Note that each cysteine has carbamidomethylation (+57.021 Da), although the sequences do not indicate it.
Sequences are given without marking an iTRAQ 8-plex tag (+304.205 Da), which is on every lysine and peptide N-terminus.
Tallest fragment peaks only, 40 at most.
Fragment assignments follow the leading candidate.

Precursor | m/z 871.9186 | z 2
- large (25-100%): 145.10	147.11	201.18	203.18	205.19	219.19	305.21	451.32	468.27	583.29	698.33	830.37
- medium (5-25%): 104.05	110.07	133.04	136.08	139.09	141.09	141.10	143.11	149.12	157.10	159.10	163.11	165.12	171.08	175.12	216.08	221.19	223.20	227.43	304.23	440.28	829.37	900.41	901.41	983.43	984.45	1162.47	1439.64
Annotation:
451.32  y1 +K
468.27  b1 +Y
583.29  b2 +D
698.33  b3 +D
829.37  b4 +M
900.41  b5 +A
983.43  b6-H2O
440.28  a1
104.05  immonium M
133.04  immonium C(cam)
136.08  immonium Y
Rank 1: YDDMATCMK, confident
Formula: C59[13C]14H119N17[15N]2O23S3
Calculated monoisotopic mass: 1741.8299 Da
Explained intensity: 30%
Cleavages seen: 6 of 8
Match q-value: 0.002
Protein match: 14-3-3 protein theta (YWHAQ, A0A452ECX7)
Organism: Capra hircus
Residues the ladder does not order: T6-M8

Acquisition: The analysed material came from Capra hircus. Sample details: strain: Anhui white goat; material: ovary; itraq mix: prepubertal and pubertal ovaries. Protein cleavage by trypsin. Instrument of acquisition: Q Exactive HF.